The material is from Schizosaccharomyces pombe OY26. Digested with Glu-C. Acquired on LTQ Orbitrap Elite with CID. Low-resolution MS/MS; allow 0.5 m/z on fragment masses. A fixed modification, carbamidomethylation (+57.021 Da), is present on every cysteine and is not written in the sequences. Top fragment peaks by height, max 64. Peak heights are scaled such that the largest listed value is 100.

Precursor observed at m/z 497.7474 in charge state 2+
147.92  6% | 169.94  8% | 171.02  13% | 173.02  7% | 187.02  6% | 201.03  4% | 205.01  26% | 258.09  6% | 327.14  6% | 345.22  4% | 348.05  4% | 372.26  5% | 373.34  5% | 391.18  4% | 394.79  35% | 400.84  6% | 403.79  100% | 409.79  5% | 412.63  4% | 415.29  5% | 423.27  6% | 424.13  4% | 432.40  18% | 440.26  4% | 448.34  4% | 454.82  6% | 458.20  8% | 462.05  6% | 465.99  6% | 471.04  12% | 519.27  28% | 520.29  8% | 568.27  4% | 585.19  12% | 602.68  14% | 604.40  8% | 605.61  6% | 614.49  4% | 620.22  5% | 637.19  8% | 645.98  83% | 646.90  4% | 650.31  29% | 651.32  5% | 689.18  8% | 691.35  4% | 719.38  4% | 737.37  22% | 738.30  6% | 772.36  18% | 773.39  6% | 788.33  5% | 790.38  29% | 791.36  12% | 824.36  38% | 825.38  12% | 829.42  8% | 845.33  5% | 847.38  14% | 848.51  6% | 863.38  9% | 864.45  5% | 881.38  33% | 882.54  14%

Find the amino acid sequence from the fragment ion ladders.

Neutral mass 993.480 Da (precursor m/z 497.7474, 2+).

y series (read from the C-terminus; start 19.018, water plus a proton):
y1 147.92: +128.90 = E
y2 205.01: +57.09 = G
y(n) 391.18: +186.17 = possibly W, or A + D, or E + G, or S + V
y(n) 519.27: +128.09 = K/Q
y(n) 650.31: +131.04 = M
y(n) 737.37: +87.06 = S
y(n) 824.36: +86.99 = S
y(n) 881.38: +57.02 = G
From the final y ion to the full peptide (MH+): 113.11 = L/I

From the N-terminus, the b series, with one proton (1.007) as its origin:
b2 171.02: +170.01 = possibly A + V, or G + L/I
b3 258.09: +87.07 = S
b4 345.22: +87.13 = S
b6 604.40: +259.18 = possibly C(+57.02) + V, or K/Q + M
b7 691.35: +86.95 = S
b8 790.38: +99.03 = V
b9 847.38: +57.00 = G
(MH+ - H2O) less the final b ion: 129.10 = E

Match = IGSSMKSVGE, mass (calc.) = 993.480 Da. The steps do not tell L from I or K from Q, so the letters chosen there are not shown by the ladders.

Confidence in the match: 99%
Fragment ions:
| m/z | ion |
|---|---|
| 147.92 | y1 |
| 205.01 | y2 |
| 391.18 | y4 |
| 519.27 | y5 |
| 650.31 | y6 |
| 737.37 | y7 |
| 824.36 | y8 |
| 412.63 | y8 2+ |
| 881.38 | y9 |
| 171.02 | b2 |
| 258.09 | b3 |
| 345.22 | b4 |
| 604.40 | b6 |
| 691.35 | b7 |
| 790.38 | b8 |
| 847.38 | b9 |
| 187.02 | y2-H2O |
| 719.38 | y7-H2O |
| 403.79 | y8-H2O 2+ |
| 863.38 | y9-H2O |
| 432.40 | y9-H2O 2+ |
| 327.14 | b4-H2O |
| 458.20 | b5-H2O |
| 772.36 | b8-H2O |
| 829.42 | b9-H2O |
| 520.29 | y5 M+1 |
| 651.32 | y6 M+1 |
| 738.30 | y7 M+1 |
| 791.36 | b8 M+1 |
| 825.38 | y8 M+1 |
| 848.51 | b9 M+1 |
| 882.54 | y9 M+1 |